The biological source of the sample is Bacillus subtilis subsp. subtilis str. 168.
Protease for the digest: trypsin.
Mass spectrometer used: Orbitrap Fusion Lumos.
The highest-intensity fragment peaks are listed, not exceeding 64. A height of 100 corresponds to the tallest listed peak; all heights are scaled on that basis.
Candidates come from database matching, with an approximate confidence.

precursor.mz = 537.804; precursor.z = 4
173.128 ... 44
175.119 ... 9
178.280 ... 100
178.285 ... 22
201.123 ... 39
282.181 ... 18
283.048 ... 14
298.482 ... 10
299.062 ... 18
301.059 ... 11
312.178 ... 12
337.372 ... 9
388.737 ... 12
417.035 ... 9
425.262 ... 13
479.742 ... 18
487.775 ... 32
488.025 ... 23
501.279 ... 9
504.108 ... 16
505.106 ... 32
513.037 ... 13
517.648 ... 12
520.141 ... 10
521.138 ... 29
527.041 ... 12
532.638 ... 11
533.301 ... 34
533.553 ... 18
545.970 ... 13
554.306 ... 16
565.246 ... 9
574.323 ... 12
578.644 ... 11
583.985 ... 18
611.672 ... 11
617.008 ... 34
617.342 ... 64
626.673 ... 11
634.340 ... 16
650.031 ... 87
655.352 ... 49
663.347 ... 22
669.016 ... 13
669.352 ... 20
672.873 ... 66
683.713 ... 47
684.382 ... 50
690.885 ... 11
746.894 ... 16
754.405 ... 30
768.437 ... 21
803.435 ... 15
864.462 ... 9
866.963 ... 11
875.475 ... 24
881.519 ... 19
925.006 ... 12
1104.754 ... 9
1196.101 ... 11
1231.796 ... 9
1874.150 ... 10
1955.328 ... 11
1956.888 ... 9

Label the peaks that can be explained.
173.128 [a2+] | 175.119 [y1+] | 201.123 [b2+] | 282.181 [b3-H2O+] | 312.178 [y2+] | 425.262 [y3+] | 487.775 [y16++++] | 488.025 [y16++++ M+1] | 513.037 [y17++++] | 533.301 [parent-H2O++++] | 533.553 [parent-H2O++++ M+1] | 545.970 [y13+++] | 554.306 [y4+] | 583.985 [y14+++] | 617.008 [y15+++] | 617.342 [y15+++ M+1] | 634.340 [b11++] | 650.031 [y16+++] | 655.352 [y5+] | 672.873 [y11++] | 683.713 [y17+++] | 690.885 [b12++] | 754.405 [y12++] | 768.437 [y6+] | 866.963 [y14-NH3++] | 875.475 [y14++] | 881.519 [y7+] | 925.006 [y15++]

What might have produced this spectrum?
VTVVNKYPTHQIITELHR, probability 0.99